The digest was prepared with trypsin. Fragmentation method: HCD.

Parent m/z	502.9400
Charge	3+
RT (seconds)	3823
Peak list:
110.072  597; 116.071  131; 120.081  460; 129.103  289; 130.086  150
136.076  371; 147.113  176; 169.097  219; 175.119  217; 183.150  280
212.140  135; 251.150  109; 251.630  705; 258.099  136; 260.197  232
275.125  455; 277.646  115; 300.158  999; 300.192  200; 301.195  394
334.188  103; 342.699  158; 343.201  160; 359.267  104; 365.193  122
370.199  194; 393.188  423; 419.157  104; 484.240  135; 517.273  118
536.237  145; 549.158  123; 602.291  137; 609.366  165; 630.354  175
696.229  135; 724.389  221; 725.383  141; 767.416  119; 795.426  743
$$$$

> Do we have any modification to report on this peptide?
None.

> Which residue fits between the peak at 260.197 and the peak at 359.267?
Gap 99.070: valine (V), residue mass 99.068.

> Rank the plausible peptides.
HHLNPLADSYVLK (prob. 99%)

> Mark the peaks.
300.158 = b5 2+; 795.426 = y7; 251.630 = b4 2+; 110.072 = immonium H; 275.125 = b2; 136.076 = immonium Y; 129.103 = y1-H2O; 260.197 = y2; 724.389 = y6; 370.199 = b3-H2O; 147.113 = y1; 609.366 = y5; 130.086 = y1-NH3; 484.240 = b4-H2O; 365.193 = int HLN; 251.150 = int HL; 359.267 = y3

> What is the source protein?
AT-rich interactive domain-containing protein 5B (ARID5B, Q14865), residues 791 to 803.

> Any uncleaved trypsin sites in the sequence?
No.